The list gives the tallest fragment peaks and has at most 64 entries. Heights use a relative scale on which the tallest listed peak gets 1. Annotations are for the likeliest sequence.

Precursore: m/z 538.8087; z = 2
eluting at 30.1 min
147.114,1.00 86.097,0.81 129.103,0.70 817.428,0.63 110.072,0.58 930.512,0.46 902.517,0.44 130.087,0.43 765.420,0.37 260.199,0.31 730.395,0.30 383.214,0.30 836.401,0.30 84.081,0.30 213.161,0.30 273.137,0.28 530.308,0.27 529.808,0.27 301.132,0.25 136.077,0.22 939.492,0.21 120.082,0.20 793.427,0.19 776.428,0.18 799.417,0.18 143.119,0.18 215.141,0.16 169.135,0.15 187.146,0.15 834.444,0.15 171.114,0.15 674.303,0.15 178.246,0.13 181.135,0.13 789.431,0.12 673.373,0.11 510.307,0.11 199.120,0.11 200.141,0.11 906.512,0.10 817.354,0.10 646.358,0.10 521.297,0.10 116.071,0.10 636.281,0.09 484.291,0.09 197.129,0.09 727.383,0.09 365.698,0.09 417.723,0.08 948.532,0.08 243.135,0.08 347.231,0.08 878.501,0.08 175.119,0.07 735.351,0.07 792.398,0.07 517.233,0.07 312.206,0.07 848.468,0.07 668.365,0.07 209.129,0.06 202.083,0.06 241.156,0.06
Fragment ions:
84.081 → Imm-K-NH3
86.097 → Imm-L/I
129.103 → y1-H2O
130.087 → y1-NH3
136.077 → Imm-Y
147.114 → y1
199.120 → b1
260.199 → y2
312.206 → b2
347.231 → y3
365.698 → b6²⁺
383.214 → y7²⁺
510.307 → b4
529.808 → prec-H2O²⁺
530.308 → prec-H2O²⁺ 13C
668.365 → y6
673.373 → b5
730.395 → b6
765.420 → y7
789.431 → a7
799.417 → b7-H2O
817.428 → b7
878.501 → y8
902.517 → a8
930.512 → b8
Sequences that fit:
1. (+42.01)-RIPTYGSLK | 45%
2. (+42.01)-RLPTYGSLK | 45%
Leucine and isoleucine cannot be told apart here.
Observed mass: 1075.603 Da

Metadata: The biological material was derived from Prevotella intermedia ATCC 25611 = DSM 20706. Recorded for this sample: strain: ATCC 25611. Enzyme: trypsin. Instrument used: Orbitrap Fusion Lumos.